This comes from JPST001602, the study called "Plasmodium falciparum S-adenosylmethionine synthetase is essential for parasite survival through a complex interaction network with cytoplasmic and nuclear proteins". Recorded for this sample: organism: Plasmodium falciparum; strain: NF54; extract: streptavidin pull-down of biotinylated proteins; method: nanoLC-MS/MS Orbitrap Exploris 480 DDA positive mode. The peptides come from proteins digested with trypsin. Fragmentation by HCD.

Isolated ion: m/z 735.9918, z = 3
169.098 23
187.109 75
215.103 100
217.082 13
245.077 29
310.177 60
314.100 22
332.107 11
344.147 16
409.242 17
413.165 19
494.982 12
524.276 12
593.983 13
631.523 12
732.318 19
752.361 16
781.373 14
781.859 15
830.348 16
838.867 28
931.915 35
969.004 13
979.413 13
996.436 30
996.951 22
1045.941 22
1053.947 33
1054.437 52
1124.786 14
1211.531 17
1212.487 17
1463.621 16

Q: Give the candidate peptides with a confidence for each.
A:
1. VDESVDVNHTNDENNDVYK - 0.99

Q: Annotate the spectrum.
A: 187.109 a2 | 215.103 b2 | 217.082 int. ES | 245.077 int. DE | 310.177 y2 | 344.147 b3 | 409.242 y3 | 413.165 b4-H2O | 524.276 y4 | 752.361 y6 | 830.348 y14-NH3++ | 838.867 y14++ | 931.915 y16++ | 979.413 y8-NH3 | 996.436 y8 | 1053.947 y18++ | 1211.531 y10

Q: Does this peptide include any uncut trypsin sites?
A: No missed cleavages.

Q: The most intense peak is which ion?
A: The ion b2 gives the peak at m/z 215.103; it corresponds to the first 2 residues (VD), charge 1+.

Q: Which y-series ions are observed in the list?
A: y2, y3, y4, y6, y8, y10, y14, y16 and y18.